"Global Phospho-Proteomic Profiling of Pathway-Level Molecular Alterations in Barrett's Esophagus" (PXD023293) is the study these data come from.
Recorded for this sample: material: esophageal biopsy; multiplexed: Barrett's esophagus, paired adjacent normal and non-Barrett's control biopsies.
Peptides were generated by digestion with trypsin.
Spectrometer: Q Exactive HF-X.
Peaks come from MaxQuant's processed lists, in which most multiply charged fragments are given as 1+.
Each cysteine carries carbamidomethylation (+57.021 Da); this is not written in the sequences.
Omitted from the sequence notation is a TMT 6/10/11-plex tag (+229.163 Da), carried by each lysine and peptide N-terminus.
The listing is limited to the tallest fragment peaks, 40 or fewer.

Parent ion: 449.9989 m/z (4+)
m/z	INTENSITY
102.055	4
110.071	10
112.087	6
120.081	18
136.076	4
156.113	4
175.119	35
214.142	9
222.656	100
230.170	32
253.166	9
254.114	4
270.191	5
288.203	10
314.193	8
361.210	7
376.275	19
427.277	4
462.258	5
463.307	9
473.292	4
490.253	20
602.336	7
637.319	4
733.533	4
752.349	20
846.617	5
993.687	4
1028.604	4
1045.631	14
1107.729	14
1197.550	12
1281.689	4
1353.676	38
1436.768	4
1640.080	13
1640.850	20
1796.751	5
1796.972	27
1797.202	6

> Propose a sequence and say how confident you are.
MEFDEKDLRR (0.99)

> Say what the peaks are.
102.055: immonium E
112.087: immonium R-NH3
120.081: immonium F
175.119: y1
214.142: y3-NH3++
222.656: y3++
230.170: whole tag
270.191: internal LR
314.193: y2-NH3
361.210: b1
427.277: y3-NH3
462.258: a2
473.292: internal KD
490.253: b2
602.336: internal DEK
637.319: b3
752.349: b4
1028.604: y6-NH3
1045.631: y6
1353.676: b7
1436.768: y9
1796.972: precursor

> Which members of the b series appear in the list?
b1, b2, b3, b4 and b7.

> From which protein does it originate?
Dynamin-2 (DNM2, P50570), residues 377 to 386.

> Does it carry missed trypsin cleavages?
The count is 2, after K6 and R9.

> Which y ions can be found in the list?
y1, y3, y6 and y9.